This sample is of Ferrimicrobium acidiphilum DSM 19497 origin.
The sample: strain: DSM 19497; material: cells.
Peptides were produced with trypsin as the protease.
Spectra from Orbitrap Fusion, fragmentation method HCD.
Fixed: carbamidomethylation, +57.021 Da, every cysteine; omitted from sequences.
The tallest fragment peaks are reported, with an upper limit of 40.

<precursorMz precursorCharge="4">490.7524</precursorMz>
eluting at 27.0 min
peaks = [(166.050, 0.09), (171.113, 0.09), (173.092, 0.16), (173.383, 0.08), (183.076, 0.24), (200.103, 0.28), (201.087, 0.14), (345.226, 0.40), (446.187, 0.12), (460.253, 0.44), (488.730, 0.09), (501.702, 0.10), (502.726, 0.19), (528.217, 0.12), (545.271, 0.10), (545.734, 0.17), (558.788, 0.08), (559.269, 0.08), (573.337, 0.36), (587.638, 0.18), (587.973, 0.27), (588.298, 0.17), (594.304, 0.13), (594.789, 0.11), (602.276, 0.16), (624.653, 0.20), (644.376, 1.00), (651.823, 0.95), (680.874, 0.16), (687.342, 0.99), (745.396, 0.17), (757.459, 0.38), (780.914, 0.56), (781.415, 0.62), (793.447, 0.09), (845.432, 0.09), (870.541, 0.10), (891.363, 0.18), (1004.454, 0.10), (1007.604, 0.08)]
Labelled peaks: 171.113 (internal-GI), 173.092 (internal-AE-CO), 183.076 (b2-NH3), 200.103 (b2), 201.087 (internal-AE), 345.226 (y3), 460.253 (y4), 545.734 (b10^2), 573.337 (y5), 587.638 (y16^3), 587.973 (y16^3 iso1), 602.276 (b11^2), 644.376 (y6), 680.874 (y12^2), 745.396 (y13^2), 757.459 (y7), 780.914 (y14^2), 781.415 (y14^2 iso1), 845.432 (y15^2), 870.541 (y8), 1007.604 (y9)
Candidates, best first:
1. AQAEAESHEHLIAIDGIR (prob. 99%)
Modified residues: none; Chemical formula: C83H134N26O29; Monoisotopic mass: 1958.9810 Da; Precursor error: -0.3 ppm; Share of listed intensity explained: 60%; Cleavages seen: 12 of 17; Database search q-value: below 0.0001; Source protein: D-glycero-alpha-D-manno-heptose 1-phosphate guanylyltransferase (hddC2, A0A0D8FXH3); Location: 768-785; Residues the ladder does not order: A1-Q2, S7-E9, G16-R18